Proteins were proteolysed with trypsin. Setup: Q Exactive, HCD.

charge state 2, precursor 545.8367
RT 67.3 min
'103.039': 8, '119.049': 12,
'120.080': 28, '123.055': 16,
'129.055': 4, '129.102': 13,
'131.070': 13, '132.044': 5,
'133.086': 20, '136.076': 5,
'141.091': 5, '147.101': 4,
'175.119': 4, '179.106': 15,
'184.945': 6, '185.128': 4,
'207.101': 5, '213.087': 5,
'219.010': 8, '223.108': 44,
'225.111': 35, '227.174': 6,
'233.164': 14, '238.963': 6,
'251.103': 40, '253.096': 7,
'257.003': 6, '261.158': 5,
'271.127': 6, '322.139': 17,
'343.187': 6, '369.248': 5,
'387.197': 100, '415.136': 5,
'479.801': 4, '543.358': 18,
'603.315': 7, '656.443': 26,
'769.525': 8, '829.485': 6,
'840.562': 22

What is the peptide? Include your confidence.
SYALLALLAR
Estimated confidence: 99%
Alternatives: -

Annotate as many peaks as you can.
a2 = 223.108, b2 = 251.103, y6 = 656.443, y8 = 840.562, y5 = 543.358, b3 = 322.139, y7 = 769.525, immonium Y = 136.076, int(ALLA) = 369.248, y1 = 175.119

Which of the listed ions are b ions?
b2 and b3.

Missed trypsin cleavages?
The peptide contains none.

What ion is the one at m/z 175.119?
Peak at m/z 175.119, assigned y1: the last residue (R), charge 1+.

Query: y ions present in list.
y1, y5, y6, y7 and y8.